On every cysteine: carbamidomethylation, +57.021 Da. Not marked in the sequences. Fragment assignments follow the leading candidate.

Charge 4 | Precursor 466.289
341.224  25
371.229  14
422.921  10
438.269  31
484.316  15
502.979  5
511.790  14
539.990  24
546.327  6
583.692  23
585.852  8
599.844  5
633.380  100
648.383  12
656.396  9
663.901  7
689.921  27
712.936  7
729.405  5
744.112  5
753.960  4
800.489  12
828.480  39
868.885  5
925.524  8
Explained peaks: 341.224 -> y3 | 438.269 -> y4 | 633.380 -> y11(2+) | 689.921 -> y12(2+) | 753.960 -> y13(2+) | 502.979 -> y13(3+) | 583.692 -> y15(3+) | 484.316 -> b4 | 712.936 -> b12(2+) | 371.229 -> int. LEK | 729.405 -> int. PSKRPY
Top hit: LLEKIPSKRPYVPPPK (prob. 90%)
Modified residues: none | Elemental formula: C89H148N22O21 | Backbone bonds with an ion: 6 of 15 | Order taken from the database: L2-E3, P6-V12, P14-K16

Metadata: The biological source of the sample is Arabidopsis thaliana. Sample conditions: strain: Col-0; time: 2.5 weeks growth; medium: soil, 16 hour photoperiod. Digestion enzyme: trypsin. Run on Q Exactive.